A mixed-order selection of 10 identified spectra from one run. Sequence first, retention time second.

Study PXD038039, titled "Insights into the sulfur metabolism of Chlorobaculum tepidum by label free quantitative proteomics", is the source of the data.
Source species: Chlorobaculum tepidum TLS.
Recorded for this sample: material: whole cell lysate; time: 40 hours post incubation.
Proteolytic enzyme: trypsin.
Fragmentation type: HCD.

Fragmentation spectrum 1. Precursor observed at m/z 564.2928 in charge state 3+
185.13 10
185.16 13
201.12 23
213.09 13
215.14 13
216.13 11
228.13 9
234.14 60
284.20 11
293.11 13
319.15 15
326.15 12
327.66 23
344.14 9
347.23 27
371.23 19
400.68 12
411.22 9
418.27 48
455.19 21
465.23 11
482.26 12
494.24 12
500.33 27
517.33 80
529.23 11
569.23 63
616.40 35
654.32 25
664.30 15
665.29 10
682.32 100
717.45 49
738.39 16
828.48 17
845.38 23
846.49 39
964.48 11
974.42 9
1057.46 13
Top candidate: STHENLYETVVAISK
Posterior probability: 0.99
Fragment assignments:
234.14: y(2)+
347.23: y(3)+
418.27: y(4)+
517.33: y(5)+
616.40: y(6)+
717.45: y(7)+
846.49: y(8)+
326.15: b(3)+
455.19: b(4)+
569.23: b(5)+
682.32: b(6)+
845.38: b(7)+
974.42: b(8)+
216.13: y(2)-H2O+
201.12: y(4)-NH3++
828.48: y(8)-H2O+
664.30: b(6)-H2O+
665.29: b(6)-NH3+
1057.46: b(9)-H2O+
529.23: b(9)-H2O++
654.32: a(6)+
185.13: AI internal
228.13: NL internal
284.20: VAI internal
293.11: YE internal
371.23: TVVA internal
494.24: HENL internal
RT (min): 123.2

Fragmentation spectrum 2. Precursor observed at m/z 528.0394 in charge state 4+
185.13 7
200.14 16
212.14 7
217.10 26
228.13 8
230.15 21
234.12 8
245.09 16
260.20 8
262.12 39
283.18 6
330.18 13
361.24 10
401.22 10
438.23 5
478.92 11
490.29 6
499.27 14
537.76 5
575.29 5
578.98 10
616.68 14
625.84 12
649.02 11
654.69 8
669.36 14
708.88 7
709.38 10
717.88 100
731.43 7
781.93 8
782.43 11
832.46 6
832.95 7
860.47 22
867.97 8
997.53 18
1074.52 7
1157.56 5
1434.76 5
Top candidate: FNLATKPSGPVHEQLETLK
Posterior probability: 0.99
Fragment assignments:
260.20: y(2)+
361.24: y(3)+
490.29: y(4)+
731.43: y(6)+
860.47: y(7)+
997.53: y(8)+
499.27: y(8)++
625.84: y(11)++
669.36: y(12)++
1434.76: y(13)+
717.88: y(13)++
478.92: y(13)+++
781.93: y(14)++
832.46: y(15)++
867.97: y(16)++
578.98: y(16)+++
616.68: y(17)+++
654.69: y(18)+++
262.12: b(2)+
708.88: y(13)-H2O++
245.09: b(2)-NH3+
234.12: a(2)+
185.13: LA internal
200.14: NL-CO internal
212.14: TK-H2O internal
228.13: NL internal
230.15: TK internal
438.23: PSGPV internal
575.29: PSGPVH internal
709.38: y(13)-H2O++ isotope
782.43: y(14)++ isotope
832.95: y(15)++ isotope
RT (min): 112.6

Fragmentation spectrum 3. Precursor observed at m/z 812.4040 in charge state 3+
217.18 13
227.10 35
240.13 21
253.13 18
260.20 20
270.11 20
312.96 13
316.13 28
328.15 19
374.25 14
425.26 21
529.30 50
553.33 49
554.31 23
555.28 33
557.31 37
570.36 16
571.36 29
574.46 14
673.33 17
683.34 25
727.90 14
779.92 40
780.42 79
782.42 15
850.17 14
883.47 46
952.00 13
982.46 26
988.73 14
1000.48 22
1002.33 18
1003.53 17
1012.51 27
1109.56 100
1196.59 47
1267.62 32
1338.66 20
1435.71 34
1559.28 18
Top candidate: ASAKPM[+15.9949]APETPAASPETVEEHIR
Posterior probability: 0.99
Fragment assignments:
425.26: y(3)+
554.31: y(4)+
683.34: y(5)+
782.42: y(6)+
883.47: y(7)+
1012.51: y(8)+
1109.56: y(9)+
555.28: y(9)++
1196.59: y(10)+
1267.62: y(11)+
1338.66: y(12)+
1435.71: y(13)+
673.33: b(7)+
1000.48: b(10)+
982.46: b(10)-H2O+
227.10: PE internal
240.13: PAA internal
316.13: PM[+15.9949]A internal
328.15: PET internal
RT (min): 85.5

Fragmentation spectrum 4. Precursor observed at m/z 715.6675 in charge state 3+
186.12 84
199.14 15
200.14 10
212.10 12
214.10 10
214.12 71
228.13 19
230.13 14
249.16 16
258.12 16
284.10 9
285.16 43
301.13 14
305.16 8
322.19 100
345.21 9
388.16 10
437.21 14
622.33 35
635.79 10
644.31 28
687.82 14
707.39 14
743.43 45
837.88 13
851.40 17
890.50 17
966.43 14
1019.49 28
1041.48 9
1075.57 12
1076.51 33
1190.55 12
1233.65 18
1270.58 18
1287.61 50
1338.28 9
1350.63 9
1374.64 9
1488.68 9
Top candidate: NVAWWNSPNGPANDGKDFR
Posterior probability: 0.99
Fragment assignments:
322.19: y(2)+
437.21: y(3)+
622.33: y(5)+
851.40: y(7)+
1019.49: y(9)+
1076.51: y(10)+
1190.55: y(11)+
1287.61: y(12)+
644.31: y(12)++
1374.64: y(13)+
687.82: y(13)++
1488.68: y(14)+
837.88: y(15)++
214.12: b(2)+
285.16: b(3)+
305.16: y(2)-NH3+
1270.58: y(12)-NH3+
635.79: y(12)-NH3++
186.12: a(2)+
212.10: PN internal
230.13: AW-CO internal
258.12: AW internal
301.13: WN internal
388.16: WNS internal
Probable co-eluting peptide: VVGTGQFPGTEVLK (2+), giving b(2)+ 199.14, y(7)+ 743.43, y(8)+ 890.50, y(10)+ 1075.57, y(12)+ 1233.65
RT (min): 110.0

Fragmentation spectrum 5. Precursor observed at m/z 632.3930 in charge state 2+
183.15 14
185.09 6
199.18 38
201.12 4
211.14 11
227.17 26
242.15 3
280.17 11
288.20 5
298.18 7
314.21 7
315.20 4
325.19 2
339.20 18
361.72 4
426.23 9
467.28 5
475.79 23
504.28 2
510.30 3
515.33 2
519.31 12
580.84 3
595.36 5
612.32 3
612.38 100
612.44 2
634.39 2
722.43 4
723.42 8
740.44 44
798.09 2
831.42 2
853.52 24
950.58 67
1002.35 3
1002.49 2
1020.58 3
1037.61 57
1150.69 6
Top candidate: LLSPLQPNLLR
Posterior probability: 0.99
Fragment assignments:
288.20: y(2)+
515.33: y(4)+
612.38: y(5)+
740.44: y(6)+
853.52: y(7)+
950.58: y(8)+
475.79: y(8)++
1037.61: y(9)+
519.31: y(9)++
1150.69: y(10)+
227.17: b(2)+
314.21: b(3)+
595.36: y(5)-NH3+
723.42: y(6)-NH3+
467.28: y(8)-NH3++
1020.58: y(9)-NH3+
510.30: y(9)-H2O++
634.39: b(6)-H2O+
199.18: a(2)+
183.15: PL-CO internal
185.09: SP internal
201.12: LS internal
211.14: PL internal
242.15: LQ internal
280.17: LSP-H2O internal
298.18: LSP internal
325.19: PNL internal
339.20: PLQ internal
426.23: SPLQ internal
RT (min): 139.5

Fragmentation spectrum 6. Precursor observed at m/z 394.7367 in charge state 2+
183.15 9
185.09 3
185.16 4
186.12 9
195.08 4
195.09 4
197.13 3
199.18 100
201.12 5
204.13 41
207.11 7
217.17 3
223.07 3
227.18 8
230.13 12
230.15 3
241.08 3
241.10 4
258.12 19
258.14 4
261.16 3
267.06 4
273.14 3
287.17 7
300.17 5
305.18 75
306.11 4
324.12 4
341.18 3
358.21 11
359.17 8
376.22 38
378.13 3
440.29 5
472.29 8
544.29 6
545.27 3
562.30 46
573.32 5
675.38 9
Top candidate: LIWATGK
Posterior probability: 0.99
Fragment assignments:
204.13: y(2)+
305.18: y(3)+
376.22: y(4)+
562.30: y(5)+
675.38: y(6)+
227.18: b(2)+
186.12: y(2)-H2O+
287.17: y(3)-H2O+
358.21: y(4)-H2O+
544.29: y(5)-H2O+
545.27: y(5)-NH3+
273.14: y(5)-NH3++
199.18: a(2)+
230.13: WA-CO internal
258.12: WA internal
300.17: IW internal
359.17: WAT internal
RT (min): 83.4

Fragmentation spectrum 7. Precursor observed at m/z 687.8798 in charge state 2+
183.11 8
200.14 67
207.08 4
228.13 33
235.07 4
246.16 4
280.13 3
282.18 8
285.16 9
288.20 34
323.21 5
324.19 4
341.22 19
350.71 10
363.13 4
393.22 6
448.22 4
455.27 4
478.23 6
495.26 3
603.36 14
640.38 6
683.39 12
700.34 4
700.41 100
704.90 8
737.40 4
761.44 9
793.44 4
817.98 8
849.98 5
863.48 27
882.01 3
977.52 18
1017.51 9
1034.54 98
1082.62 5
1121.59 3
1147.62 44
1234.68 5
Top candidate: NLLGNYPPLFAR
Posterior probability: 0.99
Fragment assignments:
246.16: y(2)+
393.22: y(3)+
603.36: y(5)+
700.41: y(6)+
350.71: y(6)++
863.48: y(7)+
977.52: y(8)+
1034.54: y(9)+
1147.62: y(10)+
228.13: b(2)+
341.22: b(3)+
683.39: y(6)-NH3+
1017.51: y(9)-NH3+
323.21: b(3)-H2O+
324.19: b(3)-NH3+
495.26: b(5)-NH3+
200.14: a(2)+
285.16: LGN internal
448.22: LGNY internal
455.27: PPLF internal
RT (min): 150.6

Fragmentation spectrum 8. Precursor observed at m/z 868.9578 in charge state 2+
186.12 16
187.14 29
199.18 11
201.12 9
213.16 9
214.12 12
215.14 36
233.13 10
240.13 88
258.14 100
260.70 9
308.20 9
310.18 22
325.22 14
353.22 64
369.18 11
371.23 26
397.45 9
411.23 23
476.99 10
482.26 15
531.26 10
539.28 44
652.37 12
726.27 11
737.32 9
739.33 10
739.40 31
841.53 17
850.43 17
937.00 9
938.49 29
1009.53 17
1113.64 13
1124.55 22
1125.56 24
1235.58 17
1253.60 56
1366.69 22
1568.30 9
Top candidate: GVTLIEDAAQSLGATYK
Posterior probability: 0.99
Fragment assignments:
310.18: y(2)+
411.23: y(3)+
482.26: y(4)+
539.28: y(5)+
652.37: y(6)+
739.40: y(7)+
938.49: y(9)+
1009.53: y(10)+
1124.55: y(11)+
1253.60: y(12)+
1366.69: y(13)+
258.14: b(3)+
371.23: b(4)+
850.43: y(8)-NH3+
1235.58: y(12)-H2O+
240.13: b(3)-H2O+
353.22: b(4)-H2O+
187.14: TL-CO internal
201.12: VT internal
215.14: TL internal
1125.56: y(11)+ isotope
RT (min): 147.7

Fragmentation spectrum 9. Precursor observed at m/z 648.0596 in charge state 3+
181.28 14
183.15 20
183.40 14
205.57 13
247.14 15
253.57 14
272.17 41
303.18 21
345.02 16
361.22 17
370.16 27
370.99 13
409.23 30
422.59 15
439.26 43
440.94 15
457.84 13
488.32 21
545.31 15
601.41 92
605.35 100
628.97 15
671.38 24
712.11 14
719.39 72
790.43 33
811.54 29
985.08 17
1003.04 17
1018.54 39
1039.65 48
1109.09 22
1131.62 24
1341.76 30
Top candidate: KFVLIPLLDLANPVHPR
Posterior probability: 0.99
Fragment assignments:
272.17: y(2)+
409.23: y(3)+
605.35: y(5)+
303.18: y(5)++
719.39: y(6)+
790.43: y(7)+
1018.54: y(9)+
1131.62: y(10)+
1341.76: y(12)+
671.38: y(12)++
488.32: b(4)+
601.41: b(5)+
811.54: b(7)+
1039.65: b(9)+
247.14: FV internal
439.26: PLLD internal
RT (min): 182.9

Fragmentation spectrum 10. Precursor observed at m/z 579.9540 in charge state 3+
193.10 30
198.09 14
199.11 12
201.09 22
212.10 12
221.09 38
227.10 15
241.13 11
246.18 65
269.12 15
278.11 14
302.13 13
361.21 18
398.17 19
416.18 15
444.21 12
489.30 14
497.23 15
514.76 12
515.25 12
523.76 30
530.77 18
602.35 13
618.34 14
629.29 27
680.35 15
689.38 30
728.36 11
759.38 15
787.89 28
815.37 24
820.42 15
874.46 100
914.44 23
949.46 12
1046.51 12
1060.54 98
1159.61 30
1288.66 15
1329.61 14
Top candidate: YGGTAEVWGQAEKDVK
Posterior probability: 0.99
Fragment assignments:
246.18: y(2)+
361.21: y(3)+
489.30: y(4)+
618.34: y(5)+
689.38: y(6)+
874.46: y(8)+
1060.54: y(9)+
530.77: y(9)++
1159.61: y(10)+
1288.66: y(11)+
680.35: y(12)++
759.38: y(14)++
787.89: y(15)++
221.09: b(2)+
278.11: b(3)+
193.10: a(2)+
201.09: AE internal
302.13: TAE internal
444.21: AEKD internal
RT (min): 88.4